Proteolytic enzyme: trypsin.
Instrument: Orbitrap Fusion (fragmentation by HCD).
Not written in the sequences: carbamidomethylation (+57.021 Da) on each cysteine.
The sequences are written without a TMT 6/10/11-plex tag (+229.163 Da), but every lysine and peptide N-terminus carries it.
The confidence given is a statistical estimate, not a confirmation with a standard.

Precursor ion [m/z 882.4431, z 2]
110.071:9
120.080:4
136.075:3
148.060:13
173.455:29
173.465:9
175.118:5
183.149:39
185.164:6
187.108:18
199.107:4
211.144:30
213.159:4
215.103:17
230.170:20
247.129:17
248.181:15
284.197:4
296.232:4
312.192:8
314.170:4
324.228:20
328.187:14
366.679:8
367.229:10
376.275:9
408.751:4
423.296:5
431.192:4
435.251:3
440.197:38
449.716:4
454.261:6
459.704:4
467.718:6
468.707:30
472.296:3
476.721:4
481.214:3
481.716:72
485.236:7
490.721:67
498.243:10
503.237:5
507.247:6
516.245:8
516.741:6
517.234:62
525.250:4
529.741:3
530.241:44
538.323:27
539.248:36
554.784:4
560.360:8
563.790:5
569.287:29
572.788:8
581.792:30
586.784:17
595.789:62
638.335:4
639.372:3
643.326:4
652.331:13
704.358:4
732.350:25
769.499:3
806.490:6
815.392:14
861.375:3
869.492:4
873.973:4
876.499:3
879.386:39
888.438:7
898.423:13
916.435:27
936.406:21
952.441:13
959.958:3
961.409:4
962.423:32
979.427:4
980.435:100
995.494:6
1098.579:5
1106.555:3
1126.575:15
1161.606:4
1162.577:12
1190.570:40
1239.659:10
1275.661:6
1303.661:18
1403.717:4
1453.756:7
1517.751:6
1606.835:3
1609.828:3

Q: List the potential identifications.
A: HSDYM[Oxidation]TPLLVDVE
Assignment confidence: very high

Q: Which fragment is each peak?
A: 110.071 -> imm. H | 136.075 -> imm. Y | 148.060 -> y1 | 183.149 -> internal-PL-CO | 185.164 -> internal-LV-CO | 187.108 -> internal-VD-CO | 199.107 -> internal-TP | 211.144 -> internal-PL | 213.159 -> internal-LV | 215.103 -> internal-VD | 230.170 -> whole tag | 247.129 -> y2 | 312.192 -> internal-TPL | 314.170 -> internal-VDV | 324.228 -> internal-PLL | 328.187 -> internal-LVD | 367.229 -> b1 | 423.296 -> internal-PLLV | 454.261 -> b2 | 481.716 -> b6-H2O^2 | 490.721 -> b6^2 | 530.241 -> b7-H2O^2 | 538.323 -> internal-PLLVD | 539.248 -> b7^2 | 569.287 -> b3 | 586.784 -> b8-H2O^2 | 595.789 -> b8^2 | 643.326 -> b9-H2O^2 | 652.331 -> b9^2 | 704.358 -> a4 | 732.350 -> b4 | 815.392 -> b5-CH4SO | 861.375 -> b5-H2O | 879.386 -> b5 | 916.435 -> b6-CH4SO | 952.441 -> a6 | 962.423 -> b6-H2O | 980.435 -> b6 | 1126.575 -> b8-CH4SO | 1162.577 -> a8 | 1190.570 -> b8 | 1239.659 -> b9-CH4SO | 1275.661 -> a9 | 1303.661 -> b9 | 1453.756 -> b11-CH4SO | 1517.751 -> b11